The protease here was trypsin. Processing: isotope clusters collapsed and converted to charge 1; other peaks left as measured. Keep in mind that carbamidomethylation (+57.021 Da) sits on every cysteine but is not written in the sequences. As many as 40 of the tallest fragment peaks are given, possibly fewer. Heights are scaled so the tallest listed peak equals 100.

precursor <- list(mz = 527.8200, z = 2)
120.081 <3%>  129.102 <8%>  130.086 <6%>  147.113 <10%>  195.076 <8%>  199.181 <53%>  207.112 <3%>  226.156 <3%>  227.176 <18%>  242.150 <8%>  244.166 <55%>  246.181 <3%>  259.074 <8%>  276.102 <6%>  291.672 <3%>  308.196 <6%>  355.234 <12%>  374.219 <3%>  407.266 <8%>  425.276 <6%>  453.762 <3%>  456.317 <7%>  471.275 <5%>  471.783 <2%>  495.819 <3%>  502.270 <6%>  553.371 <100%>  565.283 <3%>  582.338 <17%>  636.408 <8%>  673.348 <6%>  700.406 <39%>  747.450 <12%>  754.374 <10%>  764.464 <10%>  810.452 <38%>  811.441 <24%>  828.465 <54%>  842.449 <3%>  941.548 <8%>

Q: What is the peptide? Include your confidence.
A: LLQM[Oxidation]PPIVK
Confidence: 99%
Not ruled out: n/a

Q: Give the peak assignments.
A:
m/z 129.102: y(1)-H2O
m/z 130.086: y(1)-NH3
m/z 147.113: y(1)
m/z 199.181: a(2)
m/z 227.176: b(2)
m/z 242.150: int LQ
m/z 246.181: y(2)
m/z 276.102: int QM[Oxidation]
m/z 308.196: int PPI
m/z 355.234: b(3)
m/z 407.266: int PPIV
m/z 456.317: y(4)
m/z 471.275: y(8) 2+
m/z 495.819: prec-CH4SO 2+
m/z 502.270: b(4)
m/z 553.371: y(5)
m/z 636.408: y(6)-CH4SO
m/z 700.406: y(6)
m/z 764.464: y(7)-CH4SO
m/z 811.441: y(7)-NH3
m/z 828.465: y(7)
m/z 941.548: y(8)

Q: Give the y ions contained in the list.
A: y1, y2, y4, y5, y6, y7 and y8.

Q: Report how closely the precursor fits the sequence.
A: The calculated m/z comes out at 527.8201, for an error of -0.2 ppm.